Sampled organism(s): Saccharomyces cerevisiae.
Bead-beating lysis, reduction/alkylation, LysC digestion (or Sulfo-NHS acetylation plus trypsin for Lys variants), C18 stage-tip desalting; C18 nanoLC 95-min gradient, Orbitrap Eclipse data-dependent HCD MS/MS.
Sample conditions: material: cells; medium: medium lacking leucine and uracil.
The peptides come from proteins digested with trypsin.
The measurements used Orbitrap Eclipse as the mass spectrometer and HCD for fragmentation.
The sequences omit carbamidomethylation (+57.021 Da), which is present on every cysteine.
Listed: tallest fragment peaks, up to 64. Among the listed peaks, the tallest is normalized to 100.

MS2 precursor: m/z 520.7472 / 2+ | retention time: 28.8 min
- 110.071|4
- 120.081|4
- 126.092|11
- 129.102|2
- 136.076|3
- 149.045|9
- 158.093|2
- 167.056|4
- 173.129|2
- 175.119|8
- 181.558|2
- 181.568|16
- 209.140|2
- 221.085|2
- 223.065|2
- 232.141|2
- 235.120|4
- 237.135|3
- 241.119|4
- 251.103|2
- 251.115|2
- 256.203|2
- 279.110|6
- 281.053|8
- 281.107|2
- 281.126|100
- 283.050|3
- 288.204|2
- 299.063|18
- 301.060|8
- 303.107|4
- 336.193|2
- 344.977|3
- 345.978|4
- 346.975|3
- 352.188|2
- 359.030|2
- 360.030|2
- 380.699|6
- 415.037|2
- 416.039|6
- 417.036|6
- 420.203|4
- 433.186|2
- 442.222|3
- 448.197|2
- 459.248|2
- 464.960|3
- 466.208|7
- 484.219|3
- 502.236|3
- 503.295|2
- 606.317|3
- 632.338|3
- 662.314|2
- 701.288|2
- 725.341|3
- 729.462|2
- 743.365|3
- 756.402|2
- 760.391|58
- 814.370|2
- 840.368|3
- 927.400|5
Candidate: LSDCYNLR
ID confidence: very likely, 90%
Alternatives: none
Chemical formula: C43H69N13O15S | Calculated mass: 1039.4757 Da | Mass error: +4.0 ppm | Species: Saccharomyces cerevisiae | Precursor neutral mass: 1039.480 Da
Matched peaks: 136.076 [Imm-Y], 158.093 [y1-17], 173.129 [a2], 175.119 [y1], 288.204 [y2], 725.341 [y5], 840.368 [y6], 927.400 [y7]